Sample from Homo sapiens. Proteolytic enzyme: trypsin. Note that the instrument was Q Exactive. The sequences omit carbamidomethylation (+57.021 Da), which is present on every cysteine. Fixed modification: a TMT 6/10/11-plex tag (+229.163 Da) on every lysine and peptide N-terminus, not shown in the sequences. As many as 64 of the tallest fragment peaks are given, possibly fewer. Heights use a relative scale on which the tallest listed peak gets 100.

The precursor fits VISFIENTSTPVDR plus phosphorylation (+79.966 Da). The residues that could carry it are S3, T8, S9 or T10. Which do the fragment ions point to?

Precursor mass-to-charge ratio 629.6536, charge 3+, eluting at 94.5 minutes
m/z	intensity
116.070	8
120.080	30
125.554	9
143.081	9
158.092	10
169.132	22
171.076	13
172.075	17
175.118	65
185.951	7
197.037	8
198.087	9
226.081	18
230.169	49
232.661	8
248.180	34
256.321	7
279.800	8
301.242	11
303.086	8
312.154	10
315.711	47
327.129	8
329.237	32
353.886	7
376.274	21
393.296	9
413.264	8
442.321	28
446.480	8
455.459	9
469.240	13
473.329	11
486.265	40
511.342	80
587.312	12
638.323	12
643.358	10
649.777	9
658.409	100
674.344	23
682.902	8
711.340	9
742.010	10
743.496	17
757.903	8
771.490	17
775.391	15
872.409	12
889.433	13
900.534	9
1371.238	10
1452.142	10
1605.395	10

S3 is the modified position, so the peptide reads VIS[Phospho]FIENTSTPVDR. The modification must be on S3, not on T8, to fit y7 at 775.391 and y8 at 889.433. y6 at 674.344, y7 at 775.391 and y8 at 889.433 can be matched with the modification on S3, but not with it on S9. The ions y6 at 674.344, y7 at 775.391 and y8 at 889.433 fit S3 and not T10.

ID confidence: 99%
Explained peaks:
* 120.080 = imm(F)
* 158.092 = y1-NH3
* 175.118 = y1
* 230.169 = tag ion
* 301.242 = a1
* 312.154 = internal PVD
* 329.237 = b1
* 442.321 = b2
* 469.240 = y4-NH3
* 486.265 = y4
* 511.342 = b3-H3PO4
* 587.312 = y5
* 658.409 = b4-H3PO4
* 674.344 = y6
* 771.490 = b5-H3PO4
* 775.391 = y7
* 872.409 = y8-NH3
* 889.433 = y8
* 900.534 = b6-H3PO4